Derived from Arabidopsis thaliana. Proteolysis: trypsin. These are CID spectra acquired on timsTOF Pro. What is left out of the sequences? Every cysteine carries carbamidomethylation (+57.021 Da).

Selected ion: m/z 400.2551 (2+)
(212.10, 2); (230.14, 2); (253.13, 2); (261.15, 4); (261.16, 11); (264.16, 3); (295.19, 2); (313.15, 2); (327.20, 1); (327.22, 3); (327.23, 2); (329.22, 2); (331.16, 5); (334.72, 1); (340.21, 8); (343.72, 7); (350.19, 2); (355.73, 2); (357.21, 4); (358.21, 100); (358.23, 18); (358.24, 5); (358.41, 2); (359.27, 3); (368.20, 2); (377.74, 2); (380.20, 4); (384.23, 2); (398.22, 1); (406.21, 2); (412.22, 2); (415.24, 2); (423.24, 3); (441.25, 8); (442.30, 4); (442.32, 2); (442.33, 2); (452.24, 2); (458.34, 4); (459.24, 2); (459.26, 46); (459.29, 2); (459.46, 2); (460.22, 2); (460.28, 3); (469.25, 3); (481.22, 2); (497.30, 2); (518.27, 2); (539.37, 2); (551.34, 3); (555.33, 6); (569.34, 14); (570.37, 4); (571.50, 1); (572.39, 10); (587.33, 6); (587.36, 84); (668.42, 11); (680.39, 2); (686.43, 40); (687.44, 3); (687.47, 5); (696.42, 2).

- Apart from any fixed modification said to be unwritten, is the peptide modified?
  No reportable modification.

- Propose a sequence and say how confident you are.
  IVKTPGGK [secure]

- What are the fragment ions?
  358.21 is y4, 587.36 is y6, 459.26 is y5, 686.43 is y7, 569.34 is y6-H2O, 668.42 is y7-H2O, 261.16 is y3, 441.25 is y5-H2O, 343.72 is y7++, 442.30 is b4, 230.14 is y5++, 212.10 is internal PGG, 539.37 is b5, 334.72 is y7-H2O++, 327.20 is b7++

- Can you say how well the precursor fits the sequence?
  Computed m/z 400.2554, giving -0.9 ppm error.

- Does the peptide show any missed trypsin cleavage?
  1 missed, following K3.

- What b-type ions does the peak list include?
  b4, b5 and b7.

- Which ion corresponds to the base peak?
  The m/z 358.21 peak is y4, meaning the last 4 residues (PGGK), charge 1+.